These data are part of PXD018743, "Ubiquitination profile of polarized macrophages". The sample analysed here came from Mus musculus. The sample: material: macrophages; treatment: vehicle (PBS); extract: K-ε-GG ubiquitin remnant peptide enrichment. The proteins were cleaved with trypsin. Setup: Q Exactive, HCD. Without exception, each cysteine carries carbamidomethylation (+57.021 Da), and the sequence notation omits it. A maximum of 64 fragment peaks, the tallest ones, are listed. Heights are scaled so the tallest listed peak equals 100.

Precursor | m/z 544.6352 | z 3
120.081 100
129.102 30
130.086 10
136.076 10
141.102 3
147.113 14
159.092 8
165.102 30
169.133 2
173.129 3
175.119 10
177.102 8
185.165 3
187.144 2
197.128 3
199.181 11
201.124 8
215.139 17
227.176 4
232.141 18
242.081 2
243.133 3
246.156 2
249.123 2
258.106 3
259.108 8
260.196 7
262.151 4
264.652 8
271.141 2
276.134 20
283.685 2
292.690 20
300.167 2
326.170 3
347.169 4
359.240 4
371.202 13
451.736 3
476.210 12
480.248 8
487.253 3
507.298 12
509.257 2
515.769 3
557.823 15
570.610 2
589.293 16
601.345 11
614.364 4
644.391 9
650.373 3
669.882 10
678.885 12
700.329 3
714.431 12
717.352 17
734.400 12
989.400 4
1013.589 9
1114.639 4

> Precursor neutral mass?
(m/z − 1.00728) × 3 = 1630.884 Da.

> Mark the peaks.
120.081 is imm(F) | 129.102 is y1-H2O | 130.086 is y1-NH3 | 147.113 is y1 | 187.144 is internal IT-CO | 197.128 is internal IT-H2O | 215.139 is internal IT | 243.133 is internal EI | 258.106 is internal QE | 259.108 is b2-NH3 | 260.196 is y2 | 276.134 is b2 | 300.167 is internal GK[+114.0429] | 507.298 is y8 2+ | 557.823 is y9 2+ | 601.345 is y5 | 614.364 is y10 2+ | 669.882 is y11-H2O 2+ | 678.885 is y11 2+ | 714.431 is y6 | 1013.589 is y8 | 1114.639 is y9

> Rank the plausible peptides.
{"FQEITGK[+114.0429]LGHFLK": 0.99}

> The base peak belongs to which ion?
m/z 120.081 = imm(F); the immonium ion of phenylalanine.

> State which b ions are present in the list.
b2.

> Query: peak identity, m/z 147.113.
The peak at m/z 147.113 belongs to y1, i.e. the last residue (K), charge 1+.

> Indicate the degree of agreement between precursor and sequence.
That is an error of +0.4 ppm, since the calculated m/z is 544.6350.